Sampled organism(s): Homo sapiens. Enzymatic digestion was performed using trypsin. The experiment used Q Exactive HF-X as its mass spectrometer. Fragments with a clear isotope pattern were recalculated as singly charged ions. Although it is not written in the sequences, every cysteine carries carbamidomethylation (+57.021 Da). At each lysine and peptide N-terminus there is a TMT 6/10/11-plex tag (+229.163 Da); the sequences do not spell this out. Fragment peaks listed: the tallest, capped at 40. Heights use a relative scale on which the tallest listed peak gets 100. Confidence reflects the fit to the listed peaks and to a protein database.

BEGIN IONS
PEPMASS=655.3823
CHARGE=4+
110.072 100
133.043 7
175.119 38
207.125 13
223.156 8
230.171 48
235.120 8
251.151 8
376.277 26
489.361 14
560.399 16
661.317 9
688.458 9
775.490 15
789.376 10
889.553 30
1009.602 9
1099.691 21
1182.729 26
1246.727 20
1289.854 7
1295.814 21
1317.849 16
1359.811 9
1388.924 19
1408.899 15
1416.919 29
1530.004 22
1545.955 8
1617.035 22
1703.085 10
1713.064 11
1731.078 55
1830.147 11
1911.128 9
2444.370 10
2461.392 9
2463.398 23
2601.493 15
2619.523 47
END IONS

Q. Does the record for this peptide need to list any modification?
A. No, nothing to report.

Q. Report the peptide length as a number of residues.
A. The peptide is 17 residues long.

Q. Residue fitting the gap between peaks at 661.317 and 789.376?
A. The interval measures 128.059 and matches glutamine (Q), residue mass 128.059.

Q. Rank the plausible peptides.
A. KSGQKTVLSNVQEELDR
Estimated probability: 0.99

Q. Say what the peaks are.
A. 175.119 is y1, 230.171 is whole tag, 661.317 is y5, 789.376 is y6, 1289.854 is a6, 1317.849 is b6, 1388.924 is a7, 1416.919 is b7, 1530.004 is b8, 1617.035 is b9, 1703.085 is a10, 1713.064 is b10-H2O, 1731.078 is b10, 1830.147 is b11

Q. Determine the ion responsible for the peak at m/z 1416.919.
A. The peak at m/z 1416.919 comes from b7, that is, the first 7 residues (KSGQKTV), charge 1+.